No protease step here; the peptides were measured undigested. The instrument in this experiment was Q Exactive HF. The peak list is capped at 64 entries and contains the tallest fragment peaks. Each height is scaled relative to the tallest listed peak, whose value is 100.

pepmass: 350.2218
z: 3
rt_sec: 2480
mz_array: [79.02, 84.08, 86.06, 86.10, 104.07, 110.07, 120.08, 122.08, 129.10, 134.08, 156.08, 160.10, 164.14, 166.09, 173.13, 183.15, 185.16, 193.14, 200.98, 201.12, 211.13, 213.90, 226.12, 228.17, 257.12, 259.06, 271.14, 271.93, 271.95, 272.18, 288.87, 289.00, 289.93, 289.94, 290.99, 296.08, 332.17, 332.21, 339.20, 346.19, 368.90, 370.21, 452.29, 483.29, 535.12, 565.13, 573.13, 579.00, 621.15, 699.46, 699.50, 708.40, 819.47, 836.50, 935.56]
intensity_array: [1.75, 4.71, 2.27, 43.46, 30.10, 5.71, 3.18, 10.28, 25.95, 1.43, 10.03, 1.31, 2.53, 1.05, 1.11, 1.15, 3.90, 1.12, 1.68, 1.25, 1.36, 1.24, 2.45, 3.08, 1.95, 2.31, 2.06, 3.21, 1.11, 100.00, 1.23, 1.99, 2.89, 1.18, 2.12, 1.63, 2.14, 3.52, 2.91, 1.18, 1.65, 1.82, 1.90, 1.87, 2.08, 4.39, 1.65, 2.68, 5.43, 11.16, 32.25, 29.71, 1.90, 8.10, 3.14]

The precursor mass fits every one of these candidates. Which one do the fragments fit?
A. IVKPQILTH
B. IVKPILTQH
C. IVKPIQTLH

A.

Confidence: 99%
Ions assigned:
  156.08 y1+
  257.12 y2+
  370.21 y3+
  483.29 y4+
  708.40 y6+
  836.50 y7+
  935.56 y8+
  346.19 y6-NH3++
  819.47 y7-NH3+
  185.16 a2+
  339.20 int. PQI
  452.29 int. PQIL
  84.08 imm K-NH3
  86.10 imm L/I
  110.07 imm H